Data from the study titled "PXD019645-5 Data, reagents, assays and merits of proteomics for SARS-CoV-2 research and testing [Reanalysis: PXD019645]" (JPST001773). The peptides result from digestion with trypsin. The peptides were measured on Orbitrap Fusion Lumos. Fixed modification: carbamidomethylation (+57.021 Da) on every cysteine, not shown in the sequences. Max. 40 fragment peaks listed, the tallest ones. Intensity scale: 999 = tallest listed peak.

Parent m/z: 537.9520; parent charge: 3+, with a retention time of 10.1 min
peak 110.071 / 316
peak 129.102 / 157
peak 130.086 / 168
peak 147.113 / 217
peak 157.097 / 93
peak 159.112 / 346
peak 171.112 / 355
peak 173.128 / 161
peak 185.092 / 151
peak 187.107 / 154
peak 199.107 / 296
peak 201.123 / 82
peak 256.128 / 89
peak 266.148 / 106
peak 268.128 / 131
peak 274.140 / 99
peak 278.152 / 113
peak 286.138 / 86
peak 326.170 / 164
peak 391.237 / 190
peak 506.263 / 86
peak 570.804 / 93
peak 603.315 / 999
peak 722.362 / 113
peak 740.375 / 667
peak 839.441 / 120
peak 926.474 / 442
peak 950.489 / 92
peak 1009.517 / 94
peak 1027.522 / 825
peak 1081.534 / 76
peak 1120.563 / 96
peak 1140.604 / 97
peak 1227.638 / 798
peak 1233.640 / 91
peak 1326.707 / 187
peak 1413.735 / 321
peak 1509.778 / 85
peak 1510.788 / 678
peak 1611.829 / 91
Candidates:
  TPSVSLTSVHPDLMK - almost certain, 99%
PTMs: none
Formula: C70H118N18O23S
Precursor mass error: +0.2 ppm
Share of listed intensity explained: 93%
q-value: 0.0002
Observed mass: 1610.834 Da
Explained peaks:
147.113 → y1
278.152 → y2
391.237 → y3
506.263 → y4
603.315 → y5
740.375 → y6
839.441 → y7
926.474 → y8
1027.522 → y9
1140.604 → y10
570.804 → y10^2
1227.638 → y11
1326.707 → y12
1413.735 → y13
1510.788 → y14
199.107 → b2
286.138 → b3
129.102 → y1-H2O
130.086 → y1-NH3
722.362 → y6-H2O
268.128 → b3-H2O
171.112 → a2
1611.829 → parent
157.097 → internal PS-CO
159.112 → internal SV-CO
173.128 → internal SL-CO
185.092 → internal PS
187.107 → internal SV
201.123 → internal SL
256.128 → internal SVS-H2O
274.140 → internal SVS
326.170 → internal PDL
110.071 → imm. H